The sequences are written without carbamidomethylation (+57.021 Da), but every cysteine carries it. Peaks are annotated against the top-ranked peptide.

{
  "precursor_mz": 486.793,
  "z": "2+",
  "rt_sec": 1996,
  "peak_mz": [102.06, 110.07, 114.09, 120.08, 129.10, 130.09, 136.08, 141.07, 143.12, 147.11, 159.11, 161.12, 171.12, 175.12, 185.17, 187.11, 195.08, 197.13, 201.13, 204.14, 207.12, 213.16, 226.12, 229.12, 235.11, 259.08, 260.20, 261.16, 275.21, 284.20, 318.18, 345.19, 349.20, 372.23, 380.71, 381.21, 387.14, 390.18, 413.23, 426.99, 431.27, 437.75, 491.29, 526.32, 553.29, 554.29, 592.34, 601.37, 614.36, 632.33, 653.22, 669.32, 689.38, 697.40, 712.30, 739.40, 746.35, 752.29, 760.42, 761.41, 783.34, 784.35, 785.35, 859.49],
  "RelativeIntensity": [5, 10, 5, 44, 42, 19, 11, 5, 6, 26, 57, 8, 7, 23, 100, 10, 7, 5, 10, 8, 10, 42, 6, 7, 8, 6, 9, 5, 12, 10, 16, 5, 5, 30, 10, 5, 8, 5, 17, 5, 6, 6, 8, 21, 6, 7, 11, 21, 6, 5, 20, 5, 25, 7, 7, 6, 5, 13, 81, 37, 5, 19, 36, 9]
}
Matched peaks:
y1	175.12
y3	413.23
y4	526.32
y5	689.38
y5++	345.19
y6	760.42
y6++	380.71
y7	859.49
b2	213.16
b3	284.20
a2	185.17
Imm-H	110.07
Imm-Y	136.08
Proposed peptide: LVAYITHR - near certain, 99%
Mods: none
Molecular formula: C45H73N13O11
Intensity explained: 36%
Taxon: Carnobacterium maltaromaticum
Order not shown by the fragments: T6-H7

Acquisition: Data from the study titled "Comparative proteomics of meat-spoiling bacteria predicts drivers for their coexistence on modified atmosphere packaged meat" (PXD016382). Recorded for this sample: material: bacterial cells; medium: meat simulation medium; time: exponential growth phase. Proteins were cut into peptides with trypsin. Instrument: Q Exactive HF-X; fragmentation: HCD.